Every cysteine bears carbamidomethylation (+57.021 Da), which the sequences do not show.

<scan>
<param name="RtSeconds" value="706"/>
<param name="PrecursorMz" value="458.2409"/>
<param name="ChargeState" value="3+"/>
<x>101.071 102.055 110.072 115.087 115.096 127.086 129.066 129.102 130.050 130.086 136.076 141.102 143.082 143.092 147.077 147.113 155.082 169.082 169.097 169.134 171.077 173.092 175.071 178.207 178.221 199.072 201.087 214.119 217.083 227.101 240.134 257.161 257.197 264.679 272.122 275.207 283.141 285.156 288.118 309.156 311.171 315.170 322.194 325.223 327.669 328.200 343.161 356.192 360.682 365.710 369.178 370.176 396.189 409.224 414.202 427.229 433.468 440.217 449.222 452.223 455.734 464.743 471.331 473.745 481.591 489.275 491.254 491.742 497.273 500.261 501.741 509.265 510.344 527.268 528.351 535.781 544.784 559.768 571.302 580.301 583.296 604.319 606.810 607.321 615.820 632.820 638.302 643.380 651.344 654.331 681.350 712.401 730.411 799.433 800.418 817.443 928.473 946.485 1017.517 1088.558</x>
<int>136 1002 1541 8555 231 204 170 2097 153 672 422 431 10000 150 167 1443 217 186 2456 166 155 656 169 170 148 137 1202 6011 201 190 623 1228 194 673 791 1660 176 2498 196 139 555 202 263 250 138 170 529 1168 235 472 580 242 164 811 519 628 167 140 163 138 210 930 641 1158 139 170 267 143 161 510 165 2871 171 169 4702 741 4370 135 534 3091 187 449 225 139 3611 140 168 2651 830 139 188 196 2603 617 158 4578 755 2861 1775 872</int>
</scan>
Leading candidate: RGAAATTTTTEHR (prob. 20%) or AAAAAAAGRVGM(ox)PGVS (prob. 10%)
More than one sequence is compatible with the scan.
Annotated peaks for the leading candidate: 946.485: y8 | 473.745: y8²⁺ | 1017.517: y9 | 509.265: y9²⁺ | 1088.558: y10 | 544.784: y10²⁺ | 580.301: y11²⁺ | 285.156: b3 | 143.092: b3²⁺ | 356.192: b4 | 427.229: b5 | 214.119: b5²⁺ | 315.170: b7²⁺ | 730.411: b8 | 365.710: b8²⁺ | 414.202: y7-H2O²⁺ | 928.473: y8-H2O | 464.743: y8-H2O²⁺ | 500.261: y9-H2O²⁺ | 535.781: y10-H2O²⁺ | 571.302: y11-H2O²⁺ | 409.224: b5-H2O | 712.401: b8-H2O | 452.223: parent-H2O³⁺ | 102.055: Imm-E | 110.072: Imm-H

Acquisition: The sample: run type: standard; material: synthetic tryptic peptide pool. The instrument was Orbitrap Fusion ETD, and the fragmentation method was HCD. The sample consists of synthetic peptides.